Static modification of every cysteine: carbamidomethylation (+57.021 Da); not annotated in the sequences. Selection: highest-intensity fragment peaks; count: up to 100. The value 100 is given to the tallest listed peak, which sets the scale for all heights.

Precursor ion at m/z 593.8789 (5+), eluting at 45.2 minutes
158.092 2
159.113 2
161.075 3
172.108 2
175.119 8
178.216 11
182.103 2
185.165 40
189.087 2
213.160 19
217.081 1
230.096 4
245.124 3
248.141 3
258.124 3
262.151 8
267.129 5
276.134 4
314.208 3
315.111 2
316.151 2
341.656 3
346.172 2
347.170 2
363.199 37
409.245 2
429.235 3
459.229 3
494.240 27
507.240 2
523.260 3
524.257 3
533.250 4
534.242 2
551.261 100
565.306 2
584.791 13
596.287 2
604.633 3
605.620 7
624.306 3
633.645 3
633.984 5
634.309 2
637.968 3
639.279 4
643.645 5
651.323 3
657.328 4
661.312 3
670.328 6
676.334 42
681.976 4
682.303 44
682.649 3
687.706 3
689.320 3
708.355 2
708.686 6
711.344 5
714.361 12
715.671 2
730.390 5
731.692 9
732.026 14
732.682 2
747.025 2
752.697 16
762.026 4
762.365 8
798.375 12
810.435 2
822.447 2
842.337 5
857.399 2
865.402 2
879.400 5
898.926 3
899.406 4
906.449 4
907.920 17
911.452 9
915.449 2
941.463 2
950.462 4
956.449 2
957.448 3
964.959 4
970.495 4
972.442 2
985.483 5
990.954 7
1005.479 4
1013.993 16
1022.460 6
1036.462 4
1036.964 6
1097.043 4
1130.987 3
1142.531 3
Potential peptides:
1) LVTDVTKKEDSCQLGHSAGPCMGMTSR, very high
Modifications: only the fixed ones
Formula: C119H201N37O43S4
Calculated mass: 2964.3562 Da
Precursor mass error: +0.7 ppm
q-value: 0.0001
Neutral mass: 2964.358 Da
Residues the ladder does not order: L1-V2, V5-D10, S11-H16
Marked peaks:
158.092 y1-NH3
175.119 y1
182.103 y3++
185.165 a2
189.087 internal TS
213.160 b2
217.081 internal TD
245.124 y2-NH3
262.151 y2
267.129 y5-H2O++
276.134 y5++
314.208 b3
315.111 internal GPC
316.151 internal VTD
341.656 y6++
346.172 y3-NH3
363.199 y3
429.235 b4
494.240 y4
533.250 y5-H2O
534.242 y5-NH3
551.261 y5
565.306 b10++
604.633 b16+++
633.645 b17+++
633.984 b17+++ isotope
657.328 b18+++
676.334 b19+++
682.303 y6
708.686 b20+++
762.026 b21+++
762.365 b21+++ isotope
842.337 y7
906.449 b16++
941.463 b17-NH3++
985.483 b18++
1005.479 b19-NH3++
1013.993 b19++
1142.531 b21++
Likely also present: QFISSTAYNR/2 at m/z 593.80, with y4 523.260, y5 624.306, y6 711.344, y7 798.375, y8 911.452

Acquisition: The sample is from Macaca mulatta. The peptides result from digestion with trypsin. Recorded with HCD fragmentation (instrument: Orbitrap Fusion Lumos).